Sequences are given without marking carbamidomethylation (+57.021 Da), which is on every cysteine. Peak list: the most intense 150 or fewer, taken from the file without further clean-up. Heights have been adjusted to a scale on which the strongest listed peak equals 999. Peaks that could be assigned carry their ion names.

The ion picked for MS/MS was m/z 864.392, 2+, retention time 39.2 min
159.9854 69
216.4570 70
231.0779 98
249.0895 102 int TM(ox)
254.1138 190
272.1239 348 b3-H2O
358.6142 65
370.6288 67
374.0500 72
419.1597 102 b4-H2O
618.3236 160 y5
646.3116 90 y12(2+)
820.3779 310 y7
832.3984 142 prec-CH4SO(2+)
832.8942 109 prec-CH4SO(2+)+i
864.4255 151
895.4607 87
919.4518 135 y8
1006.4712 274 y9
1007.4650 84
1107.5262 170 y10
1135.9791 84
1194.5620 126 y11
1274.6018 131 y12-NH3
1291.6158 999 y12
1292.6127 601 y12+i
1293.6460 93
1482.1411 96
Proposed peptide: STTM(ox)PSTSVSDDISQR [90%]
Chemical formula: C67H114N20O31S
Calculated monoisotopic mass: 1726.7680 Da
Matched intensity: 76%
Bond coverage: 7 of 15
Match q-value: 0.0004
From protein: N5-carboxyaminoimidazole ribonucleotide synthase (purK, Q1LR34)
Observed mass: 1726.769 Da
Peptide ends: one end was not made by the enzyme
Stretches of unproven order: S1-M4, S10-D11, D12-R16

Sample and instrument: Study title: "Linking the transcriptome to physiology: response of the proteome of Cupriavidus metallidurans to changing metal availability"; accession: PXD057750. This one is from Cupriavidus metallidurans CH34. Sample conditions: medium: Tris-buffered mineral salt medium with sodium gluconate. The enzyme used for digestion was trypsin. The peptide ions were fragmented by HCD; the mass spectrometer was Orbitrap Exploris 480.